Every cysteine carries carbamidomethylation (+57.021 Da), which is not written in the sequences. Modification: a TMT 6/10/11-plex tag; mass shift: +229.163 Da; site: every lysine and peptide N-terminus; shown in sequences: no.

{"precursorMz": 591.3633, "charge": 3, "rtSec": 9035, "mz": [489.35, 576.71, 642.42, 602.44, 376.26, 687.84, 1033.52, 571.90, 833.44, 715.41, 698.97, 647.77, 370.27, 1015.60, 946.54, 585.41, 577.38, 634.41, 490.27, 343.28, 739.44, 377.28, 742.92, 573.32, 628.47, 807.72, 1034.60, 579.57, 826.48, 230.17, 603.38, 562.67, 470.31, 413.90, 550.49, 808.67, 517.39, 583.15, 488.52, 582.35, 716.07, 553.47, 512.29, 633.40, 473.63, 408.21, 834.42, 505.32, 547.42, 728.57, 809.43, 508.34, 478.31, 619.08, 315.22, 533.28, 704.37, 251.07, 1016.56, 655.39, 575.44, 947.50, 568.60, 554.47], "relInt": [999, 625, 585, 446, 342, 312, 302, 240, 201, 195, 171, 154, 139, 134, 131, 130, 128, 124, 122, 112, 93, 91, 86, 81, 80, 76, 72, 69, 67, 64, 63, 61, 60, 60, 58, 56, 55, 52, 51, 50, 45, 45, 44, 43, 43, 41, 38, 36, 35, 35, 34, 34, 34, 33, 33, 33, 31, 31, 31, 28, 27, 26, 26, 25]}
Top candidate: IPYTELSHIIK (confident, 99%)
Mass error: +1.8 ppm; Share of listed intensity explained: 59%; Bonds covered: 8 of 10; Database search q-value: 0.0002; Species: Homo sapiens; Order taken from the database: P2-T4
Peak annotations: y2 (489.35), b9++ (642.42), y3 (602.44), y1 (376.26), b7 (1033.52), b5 (833.44), y10++ (715.41), b10++ (698.97), y4++ (370.27), b7-H2O (1015.60), b6 (946.54), y2 13C (490.27), b1 (343.28), y4 (739.44), y1 13C (377.28), b7 13C (1034.60), y5 (826.48), y6++ (470.31), y5++ (413.90), b7++ (517.39), b5 13C (834.42), a1 (315.22), b4 (704.37), b7-H2O 13C (1016.56), a3 (575.44), b6 13C (947.50)

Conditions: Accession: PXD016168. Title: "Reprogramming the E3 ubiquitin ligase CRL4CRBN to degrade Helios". Sampled organism(s): Homo sapiens. The sample: run type: fraction series; strain: Jurkat; material: cells; health: T-cell acute lymphoblastic leukemia cell line; time: 4 hours; tmt channels: vehicle (DMSO) x3, ALV1 1 µM, ALV2 1 µM; fraction: 1. Proteolysis: trypsin. The instrument in this experiment was Orbitrap Fusion Lumos; ions were fragmented by CID. Fragments were measured at unit resolution, so match them within 0.5 m/z.